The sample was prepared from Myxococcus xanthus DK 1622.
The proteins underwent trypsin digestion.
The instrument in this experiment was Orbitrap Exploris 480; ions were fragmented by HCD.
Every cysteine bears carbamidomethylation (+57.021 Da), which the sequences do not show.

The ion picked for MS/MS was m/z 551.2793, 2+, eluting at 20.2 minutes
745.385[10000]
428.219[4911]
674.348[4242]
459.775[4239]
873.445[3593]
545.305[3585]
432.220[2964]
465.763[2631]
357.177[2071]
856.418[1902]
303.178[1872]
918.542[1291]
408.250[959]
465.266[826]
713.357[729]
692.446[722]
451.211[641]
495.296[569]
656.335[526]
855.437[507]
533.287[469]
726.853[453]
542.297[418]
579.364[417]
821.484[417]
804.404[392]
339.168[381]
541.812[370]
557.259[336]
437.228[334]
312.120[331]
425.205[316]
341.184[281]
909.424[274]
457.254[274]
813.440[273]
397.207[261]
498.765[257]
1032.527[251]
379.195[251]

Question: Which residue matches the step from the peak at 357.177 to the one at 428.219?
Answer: Here the gap is 71.042, a match for alanine (A) with its residue mass of 71.037.

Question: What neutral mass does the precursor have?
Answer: Neutral mass = 2 × (m/z − 1.00728) = 1100.544 Da.

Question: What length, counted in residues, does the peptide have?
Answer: 10 residues in total.

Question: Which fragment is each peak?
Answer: 303.178 (y3 +AGR) | 432.220 (y4 +E) | 545.305 (y5 +I) | 674.348 (y6 +E) | 745.385 (y7 +A) | 873.445 (y8 +Q) | 437.228 (y8 2+) | 357.177 (b3 +DLQ) | 428.219 (b4 +A) | 557.259 (b5 +E) | 656.335 (y6-H2O) | 855.437 (y8-H2O) | 856.418 (y8-NH3) | 339.168 (b3-H2O)

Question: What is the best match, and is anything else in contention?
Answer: DLQAEIEAGR
Posterior probability: 99%

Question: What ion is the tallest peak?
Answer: That peak, m/z 745.385, is y7: the last 7 residues (AEIEAGR), charge 1+.